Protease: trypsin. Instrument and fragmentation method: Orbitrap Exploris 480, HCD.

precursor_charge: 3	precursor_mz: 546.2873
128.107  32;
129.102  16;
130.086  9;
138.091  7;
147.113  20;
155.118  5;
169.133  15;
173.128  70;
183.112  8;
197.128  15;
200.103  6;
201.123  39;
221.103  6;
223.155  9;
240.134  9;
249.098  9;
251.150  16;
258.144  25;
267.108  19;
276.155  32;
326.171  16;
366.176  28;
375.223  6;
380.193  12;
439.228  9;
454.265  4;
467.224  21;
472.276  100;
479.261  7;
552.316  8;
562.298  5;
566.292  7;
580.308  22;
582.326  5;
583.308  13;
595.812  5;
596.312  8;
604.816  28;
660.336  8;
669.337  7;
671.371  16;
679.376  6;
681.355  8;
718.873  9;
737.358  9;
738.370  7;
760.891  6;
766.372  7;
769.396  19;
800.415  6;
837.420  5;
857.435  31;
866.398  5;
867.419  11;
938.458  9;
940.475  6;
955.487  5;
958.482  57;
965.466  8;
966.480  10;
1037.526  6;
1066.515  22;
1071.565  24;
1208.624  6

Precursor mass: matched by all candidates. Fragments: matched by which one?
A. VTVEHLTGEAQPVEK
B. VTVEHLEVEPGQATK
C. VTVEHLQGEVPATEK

A, sequence VTVEHLTGEAQPVEK.

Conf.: secure
Marked peaks: y(1) +K (147.11); y(2) +E (276.16); y(3) +V (375.22); y(4) +P (472.28); y(6) +AQ (671.37); y(7) +E (800.42); y(8) +G (857.44); y(9) +T (958.48); y(10) +L (1071.57); y(11) +H (1208.62); y(11)(2+) (604.82); y(12)(2+) +E (669.34); y(13)(2+) +V (718.87); y(14)(2+) +T (769.40); b(2) +VT (201.12); b(5) +VEH (566.29); b(6) +L (679.38); b(9) +TGE (966.48); b(10) +A (1037.53); b(13)(2+) +QPV (681.36); y(1)-18 (129.10); y(1)-17 (130.09); y(2)-18 (258.14); y(4)-18 (454.27); y(5)-18 (582.33); y(9)-18 (940.48); y(11)-18(2+) (595.81); y(12)-18(2+) (660.34); b(2)-18 (183.11); b(14)-17(2+) (737.36); a(2) (173.13); int PV-28 (169.13); int PV (197.13); int AQ (200.10); int HL-28 (223.16); int EH-18 (249.10); int HL (251.15); int EH (267.11); int PVE (326.17); int VEH (366.18); int EHL (380.19); int TVEH (467.22); int VEHL (479.26)